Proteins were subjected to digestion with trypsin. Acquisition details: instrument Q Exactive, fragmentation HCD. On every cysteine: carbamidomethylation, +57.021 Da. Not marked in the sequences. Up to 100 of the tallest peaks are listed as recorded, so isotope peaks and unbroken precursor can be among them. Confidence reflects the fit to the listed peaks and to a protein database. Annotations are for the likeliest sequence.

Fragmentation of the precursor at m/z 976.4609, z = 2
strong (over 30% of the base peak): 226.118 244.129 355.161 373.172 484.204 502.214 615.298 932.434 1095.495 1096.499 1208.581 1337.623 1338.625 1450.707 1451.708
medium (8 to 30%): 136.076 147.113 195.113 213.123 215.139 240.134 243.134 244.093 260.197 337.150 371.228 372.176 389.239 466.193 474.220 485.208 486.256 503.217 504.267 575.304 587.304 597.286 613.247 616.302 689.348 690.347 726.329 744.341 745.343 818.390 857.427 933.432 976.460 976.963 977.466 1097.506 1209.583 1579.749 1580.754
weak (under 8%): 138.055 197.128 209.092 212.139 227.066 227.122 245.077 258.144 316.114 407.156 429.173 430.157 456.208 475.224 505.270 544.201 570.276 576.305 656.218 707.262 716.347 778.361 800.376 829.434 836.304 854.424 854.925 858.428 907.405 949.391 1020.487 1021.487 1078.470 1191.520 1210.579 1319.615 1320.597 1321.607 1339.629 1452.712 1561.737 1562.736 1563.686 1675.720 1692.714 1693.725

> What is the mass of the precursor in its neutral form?
1950.907 Da, calculated as (m/z − 1.00728) × 2.

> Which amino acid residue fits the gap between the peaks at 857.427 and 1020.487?
Taking the difference yields 163.060, in agreement with tyrosine (Y), residue mass 163.063.

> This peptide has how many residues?
A total of 16 residues.

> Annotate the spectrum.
{"136.076": "immonium Y", "147.113": "y1", "215.139": "int(EI-CO)", "227.066": "b2-H2O", "240.134": "int(KE-H2O)", "243.134": "int(EI)", "244.093": "int(NE)", "244.129": "int(DK)", "245.077": "b2", "258.144": "int(KE)", "260.197": "y2", "316.114": "int(ADE)", "355.161": "b3-H2O", "371.228": "y3-H2O", "372.176": "int(EIE)", "373.172": "b3", "389.239": "y3", "407.156": "int(YNE)", "429.173": "int(NENA)", "430.157": "int(ENAD)", "474.220": "a4", "475.224": "a4 isotope", "484.204": "b4-H2O", "485.208": "b4-H2O isotope", "486.256": "y4-H2O", "502.214": "b4", "503.217": "b4 isotope", "504.267": "y4", "505.270": "y4 isotope", "575.304": "y5", "576.305": "y5 isotope", "587.304": "a5", "597.286": "b5-H2O", "615.298": "b5", "616.302": "b5 isotope", "689.348": "y6", "690.347": "y6 isotope", "716.347": "a6", "726.329": "b6-H2O", "744.341": "b6", "745.343": "b6 isotope", "800.376": "y7-H2O", "818.390": "y7", "829.434": "a7", "854.424": "y14++", "854.925": "y14++ isotope", "857.427": "b7", "858.428": "b7 isotope", "932.434": "y8", "933.432": "y8 isotope", "976.460": "prec++", "976.963": "prec++ isotope", "977.466": "prec++ 2nd isotope", "1020.487": "b8", "1021.487": "b8 isotope", "1078.470": "y9-NH3", "1095.495": "y9", "1096.499": "y9 isotope", "1097.506": "y9 2nd isotope", "1208.581": "y10", "1209.583": "y10 isotope", "1210.579": "y10 2nd isotope", "1319.615": "y11-H2O", "1320.597": "y11-NH3", "1321.607": "y11-NH3 isotope", "1337.623": "y11", "1338.625": "y11 isotope", "1339.629": "y11 2nd isotope", "1450.707": "y12", "1451.708": "y12 isotope", "1452.712": "y12 2nd isotope", "1561.737": "y13-H2O", "1562.736": "y13-NH3", "1563.686": "b13", "1579.749": "y13", "1580.754": "y13 isotope", "1692.714": "b14", "1693.725": "b14 isotope"}

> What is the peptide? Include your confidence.
1. (ac)-SDKEIEIYNENADEIK [0.99]

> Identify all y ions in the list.
y1, y2, y3, y4, y5, y6, y7, y8, y9, y10, y11, y12, y13 and y14.

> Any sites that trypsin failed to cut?
1; cleavage was missed after K3.